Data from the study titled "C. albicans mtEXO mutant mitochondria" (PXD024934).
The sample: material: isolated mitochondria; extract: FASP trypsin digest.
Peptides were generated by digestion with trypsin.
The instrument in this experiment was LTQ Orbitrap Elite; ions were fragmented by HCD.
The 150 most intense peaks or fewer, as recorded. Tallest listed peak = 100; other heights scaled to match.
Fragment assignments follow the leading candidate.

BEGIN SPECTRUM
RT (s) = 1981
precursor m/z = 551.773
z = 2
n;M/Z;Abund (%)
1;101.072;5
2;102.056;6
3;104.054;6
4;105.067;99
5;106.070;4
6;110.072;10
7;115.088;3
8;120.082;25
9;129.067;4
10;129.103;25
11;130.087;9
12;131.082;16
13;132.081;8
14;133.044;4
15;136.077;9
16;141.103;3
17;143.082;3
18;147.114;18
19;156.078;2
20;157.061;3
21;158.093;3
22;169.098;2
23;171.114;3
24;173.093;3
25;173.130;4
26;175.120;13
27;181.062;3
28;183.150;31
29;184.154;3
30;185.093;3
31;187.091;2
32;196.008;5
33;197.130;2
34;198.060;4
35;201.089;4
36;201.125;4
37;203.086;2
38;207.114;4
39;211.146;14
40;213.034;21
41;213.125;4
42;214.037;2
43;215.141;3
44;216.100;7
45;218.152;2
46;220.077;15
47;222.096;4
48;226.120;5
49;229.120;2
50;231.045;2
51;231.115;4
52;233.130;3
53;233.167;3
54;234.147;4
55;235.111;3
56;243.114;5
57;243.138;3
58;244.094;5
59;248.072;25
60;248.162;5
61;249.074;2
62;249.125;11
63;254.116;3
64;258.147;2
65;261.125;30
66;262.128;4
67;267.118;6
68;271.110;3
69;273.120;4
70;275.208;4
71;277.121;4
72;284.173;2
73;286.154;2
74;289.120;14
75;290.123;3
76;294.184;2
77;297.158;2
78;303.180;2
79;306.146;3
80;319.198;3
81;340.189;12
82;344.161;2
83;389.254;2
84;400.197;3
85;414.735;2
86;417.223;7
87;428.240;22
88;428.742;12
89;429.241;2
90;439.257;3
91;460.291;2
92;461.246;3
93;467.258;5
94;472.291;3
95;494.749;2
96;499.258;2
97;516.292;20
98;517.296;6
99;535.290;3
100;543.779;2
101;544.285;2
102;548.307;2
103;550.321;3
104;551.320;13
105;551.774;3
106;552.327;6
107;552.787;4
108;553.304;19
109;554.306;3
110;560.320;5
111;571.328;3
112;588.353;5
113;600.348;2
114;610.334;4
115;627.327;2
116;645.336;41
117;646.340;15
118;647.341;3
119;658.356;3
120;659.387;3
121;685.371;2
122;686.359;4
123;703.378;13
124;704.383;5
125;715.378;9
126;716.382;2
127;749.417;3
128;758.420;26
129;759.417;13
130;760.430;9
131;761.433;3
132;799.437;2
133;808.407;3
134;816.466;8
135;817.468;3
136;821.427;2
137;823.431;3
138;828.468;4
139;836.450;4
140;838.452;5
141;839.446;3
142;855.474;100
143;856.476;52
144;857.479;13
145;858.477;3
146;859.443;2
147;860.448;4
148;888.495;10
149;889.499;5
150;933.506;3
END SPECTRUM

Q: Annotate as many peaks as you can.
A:
175.120  y1+
303.180  y2+
417.223  y3+
516.292  y4+
645.336  y5+
758.420  y6+
855.474  y7+
428.240  y7++
248.072  b2+
158.093  y1-NH3+
286.154  y2-NH3+
400.197  y3-NH3+
627.327  y5-H2O+
838.452  y7-NH3+
220.077  a2+
551.774  precursor++
340.189  int PLE
439.257  int PLEV
553.304  int PLEVN
101.072  Imm-Q
102.056  Imm-E
133.044  Imm-C(cam)
249.074  b2+ isotope
428.742  y7++ isotope
429.241  y7++ 2nd isotope
517.296  y4+ isotope
554.306  int PLEVN isotope
646.340  y5+ isotope
647.341  y5+ 2nd isotope
759.417  y6+ isotope
856.476  y7+ isotope
857.479  y7+ 2nd isotope
858.477  y7+ 3rd isotope

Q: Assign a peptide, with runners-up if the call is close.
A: SC(cam)PLEVNQR [0.99]